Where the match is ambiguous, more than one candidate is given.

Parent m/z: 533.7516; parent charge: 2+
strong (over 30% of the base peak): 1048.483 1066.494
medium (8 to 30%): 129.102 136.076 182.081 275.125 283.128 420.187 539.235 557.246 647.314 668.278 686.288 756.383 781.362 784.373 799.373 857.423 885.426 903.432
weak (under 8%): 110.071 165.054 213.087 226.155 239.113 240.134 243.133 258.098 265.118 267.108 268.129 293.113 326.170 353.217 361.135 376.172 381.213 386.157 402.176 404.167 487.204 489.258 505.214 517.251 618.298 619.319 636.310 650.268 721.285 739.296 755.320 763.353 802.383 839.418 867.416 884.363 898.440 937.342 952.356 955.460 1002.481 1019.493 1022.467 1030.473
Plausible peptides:
1. (pyro)-QGVLEHHTY (99%)
Elemental formula: C48H67N13O15
Calculated monoisotopic mass: 1065.4880 Da
Precursor error: +0.6 ppm
Bond coverage: 8 of 8
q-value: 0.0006
Source protein: GPI-anchor transamidase component GPAA1 (GPAA1, O43292)
Location: 587-595
Precursor neutral mass: 1065.489 Da
Matched peaks: 110.071 is immonium H; 136.076 is immonium Y; 182.081 is y1; 239.113 is internal HT; 240.134 is a3; 243.133 is internal LE; 265.118 is y2-18; 267.108 is internal EH; 268.129 is b3; 275.125 is internal HH; 283.128 is y2; 353.217 is a4; 376.172 is internal HHT; 381.213 is b4; 386.157 is internal EHH-18; 402.176 is y3-18; 404.167 is internal EHH; 420.187 is y3; 505.214 is internal EHHT; 517.251 is internal LEHH; 539.235 is y4-18; 557.246 is y4; 619.319 is a6; 647.314 is b6; 668.278 is y5-18; 686.288 is y5; 756.383 is a7; 781.362 is y6-18; 784.373 is b7; 799.373 is y6; 857.423 is a8; 867.416 is b8-18; 885.426 is b8; 898.440 is y7; 955.460 is y8; 1066.494 is precursor

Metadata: Sample details: organism: Homo sapiens infected with Mycobacterium bovis BCG; strain: THP-1; material: macrophage-like cells (PMA-differentiated); treatment: infection with BCG-GFP; extract: HLA class I-bound peptides (W6/32 immunoprecipitation); fraction: pooled even HPLC fractions. The analysis was done without digesting the sample with a protease. Which instrument? Orbitrap Fusion Lumos.